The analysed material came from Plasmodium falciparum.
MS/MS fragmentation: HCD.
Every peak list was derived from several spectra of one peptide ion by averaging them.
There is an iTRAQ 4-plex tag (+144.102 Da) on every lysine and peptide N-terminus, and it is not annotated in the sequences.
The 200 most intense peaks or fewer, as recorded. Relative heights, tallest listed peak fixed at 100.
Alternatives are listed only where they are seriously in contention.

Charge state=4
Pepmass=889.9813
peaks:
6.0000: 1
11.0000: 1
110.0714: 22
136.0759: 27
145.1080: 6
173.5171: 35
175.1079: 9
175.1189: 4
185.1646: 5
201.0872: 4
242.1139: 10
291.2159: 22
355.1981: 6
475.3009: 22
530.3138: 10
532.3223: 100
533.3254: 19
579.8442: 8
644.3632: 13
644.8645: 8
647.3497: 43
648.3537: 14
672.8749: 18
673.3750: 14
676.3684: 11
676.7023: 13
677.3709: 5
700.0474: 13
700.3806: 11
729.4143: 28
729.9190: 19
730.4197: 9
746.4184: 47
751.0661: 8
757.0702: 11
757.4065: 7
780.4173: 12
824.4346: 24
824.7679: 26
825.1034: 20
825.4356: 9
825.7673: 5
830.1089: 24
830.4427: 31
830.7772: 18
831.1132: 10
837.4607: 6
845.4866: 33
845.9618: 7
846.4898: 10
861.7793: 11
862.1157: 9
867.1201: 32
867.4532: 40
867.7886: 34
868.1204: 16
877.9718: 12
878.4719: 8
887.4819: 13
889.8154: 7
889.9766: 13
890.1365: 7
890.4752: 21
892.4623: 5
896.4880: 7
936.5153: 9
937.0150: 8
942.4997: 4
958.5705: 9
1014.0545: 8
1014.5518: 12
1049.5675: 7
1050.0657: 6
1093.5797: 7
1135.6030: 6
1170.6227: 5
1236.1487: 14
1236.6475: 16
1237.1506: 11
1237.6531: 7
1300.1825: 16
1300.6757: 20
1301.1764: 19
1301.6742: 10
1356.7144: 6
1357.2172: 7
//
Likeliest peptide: VINDRFGIVEGLMTTVHASTANQLVVDGPSK - 99%
Modifications: only the fixed ones
Formula: C150[13C]6H258N42[15N]2O48S
Backbone bonds with an ion: 15 of 30
Order not fixed by the main ion series: V1-I8, M13-H17, S19-N22, P29-S30
Matched peaks:
mz,ion
110.07,immonium H
145.11,cleaved tag
242.11,internal GPS
291.22,y1
475.30,y3
530.31,b8++
532.32,y4
533.33,y4 13C
579.84,b9++
644.36,b10++
644.86,b10++ 13C
647.35,y5
648.35,y5 13C
672.87,b11++
673.38,b11++ 13C
676.37,b17+++
676.70,b17+++ 13C
700.05,b18+++
700.38,b18+++ 13C
729.41,b12++
729.92,b12++ 13C
730.42,b12++ 13C2
746.42,y6
824.43,b22+++
824.77,b22+++ 13C
825.10,b22+++ 13C2
825.44,b22+++ 13C3
845.49,y7
846.49,y7 13C
867.12,b23+++
867.45,b23+++ 13C
867.79,b23+++ 13C2
868.12,b23+++ 13C3
889.98,precursor++++
936.52,b16-H2O++
937.02,b16-H2O++ 13C
958.57,y8
1014.05,b17++
1014.55,b17++ 13C
1049.57,b18++
1050.07,b18++ 13C
1135.60,y21++
1170.62,b21-NH3++
1236.15,b22++
1236.65,b22++ 13C
1237.15,b22++ 13C2
1237.65,b22++ 13C3
1300.18,b23++
1300.68,b23++ 13C
1301.18,b23++ 13C2
1301.67,b23++ 13C3
1356.71,b24++
1357.22,b24++ 13C